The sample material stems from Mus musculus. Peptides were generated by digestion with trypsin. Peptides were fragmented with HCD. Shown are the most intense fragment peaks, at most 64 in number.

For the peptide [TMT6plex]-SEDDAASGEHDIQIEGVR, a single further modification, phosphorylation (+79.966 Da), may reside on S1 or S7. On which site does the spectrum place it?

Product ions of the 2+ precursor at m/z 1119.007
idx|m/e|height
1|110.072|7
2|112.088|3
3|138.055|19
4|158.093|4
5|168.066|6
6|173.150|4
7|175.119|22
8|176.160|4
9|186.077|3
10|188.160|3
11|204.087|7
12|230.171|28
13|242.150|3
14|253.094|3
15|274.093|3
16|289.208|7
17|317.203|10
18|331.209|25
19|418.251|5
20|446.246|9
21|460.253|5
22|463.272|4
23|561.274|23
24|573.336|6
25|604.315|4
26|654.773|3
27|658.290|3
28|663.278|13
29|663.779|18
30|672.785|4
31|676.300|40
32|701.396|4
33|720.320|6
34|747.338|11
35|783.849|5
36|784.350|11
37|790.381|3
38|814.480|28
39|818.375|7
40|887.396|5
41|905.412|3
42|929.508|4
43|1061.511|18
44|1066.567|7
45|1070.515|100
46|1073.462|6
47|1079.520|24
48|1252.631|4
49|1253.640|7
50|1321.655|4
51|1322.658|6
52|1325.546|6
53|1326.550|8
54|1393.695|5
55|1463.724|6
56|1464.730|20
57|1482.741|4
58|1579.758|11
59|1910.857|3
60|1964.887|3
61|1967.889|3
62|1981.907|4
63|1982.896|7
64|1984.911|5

The position is S7, as in [TMT6plex]-SEDDAAS[Phospho]GEHDIQIEGVR. S7 fits b3 at 561.274, b4 at 676.300 and b5 at 747.338; the alternative, S1, fails to.

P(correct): 99%
Fragment annotation: 110.072 = imm(H) | 112.088 = imm(R-NH3) | 158.093 = y1-NH3 | 175.119 = y1 | 230.171 = whole tag | 242.150 = internal IQ | 253.094 = internal HD | 289.208 = a1 | 317.203 = b1 | 331.209 = y3 | 418.251 = a2 | 446.246 = b2 | 460.253 = y4 | 561.274 = b3 | 573.336 = y5 | 658.290 = b4-H2O | 663.278 = b11-H3PO4 2+ | 663.779 = b11-H3PO4 2+ isotope | 676.300 = b4 | 701.396 = y6 | 747.338 = b5 | 783.849 = b13-H3PO4 2+ | 790.381 = a6 | 814.480 = y7 | 818.375 = b6 | 887.396 = b7-H3PO4 | 929.508 = y8 | 1066.567 = y9 | 1073.462 = b9-H3PO4 | 1252.631 = y11 | 1321.655 = y12-H3PO4 | 1325.546 = b11-H3PO4 | 1326.550 = b11-H3PO4 isotope | 1463.724 = y14-H3PO4